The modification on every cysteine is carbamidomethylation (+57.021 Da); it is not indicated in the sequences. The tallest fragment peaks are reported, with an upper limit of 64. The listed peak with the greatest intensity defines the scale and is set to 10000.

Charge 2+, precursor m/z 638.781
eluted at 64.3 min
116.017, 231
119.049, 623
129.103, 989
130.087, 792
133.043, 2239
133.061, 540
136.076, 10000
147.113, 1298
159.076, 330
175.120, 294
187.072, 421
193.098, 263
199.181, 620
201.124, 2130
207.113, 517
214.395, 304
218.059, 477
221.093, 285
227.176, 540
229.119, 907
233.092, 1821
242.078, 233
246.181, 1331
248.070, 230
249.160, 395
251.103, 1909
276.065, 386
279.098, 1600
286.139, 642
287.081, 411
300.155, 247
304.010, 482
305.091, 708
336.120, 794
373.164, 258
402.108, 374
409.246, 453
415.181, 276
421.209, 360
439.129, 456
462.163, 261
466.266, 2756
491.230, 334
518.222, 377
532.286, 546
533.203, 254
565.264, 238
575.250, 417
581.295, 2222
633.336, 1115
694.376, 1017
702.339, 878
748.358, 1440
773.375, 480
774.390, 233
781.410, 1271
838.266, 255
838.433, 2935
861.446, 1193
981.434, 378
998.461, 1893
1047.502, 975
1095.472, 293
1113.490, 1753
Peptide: YDCGSIDGYVK
P(correct): 99%
Mods: only the fixed ones; Elemental formula: C55H81N13O20S; Theoretical neutral mass: 1275.5442 Da; Bond coverage: 10 of 10; Protein match: UTP--glucose-1-phosphate uridylyltransferase (galU, A0AAI8ML76); Position in protein: 253-263; Measured neutral mass: 1275.547 Da
Annotated peaks:
- y1 +K, 147.113
- y2 +V, 246.181
- y3 +Y, 409.246
- y4 +G, 466.266
- y5 +D, 581.295
- y6 +I, 694.376
- y7 +S, 781.410
- y8 +G, 838.433
- y9 +C, 998.461
- y10 +D, 1113.490
- b2 +YD, 279.098
- b3 +C, 439.129
- y1-H2O, 129.103
- y1-NH3, 130.087
- y9-NH3, 981.434
- y10-H2O, 1095.472
- a2, 251.103
- int(GY-CO), 193.098
- int(SI), 201.124
- int(CG), 218.059
- int(GY), 221.093
- int(ID), 229.119
- int(DC-CO), 248.070
- int(DC), 276.065
- int(IDG), 286.139
- int(CGS-H2O), 287.081
- int(CGS), 305.091
- int(DGY), 336.120
- imm C(cam), 133.043
- imm Y, 136.076

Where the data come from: The sample originates from Helicobacter cinaedi CCUG 18818 = ATCC BAA-847. Experimental condition: strain: ATCC BAA-847. Proteins were digested with trypsin. Instrument: Q Exactive HF.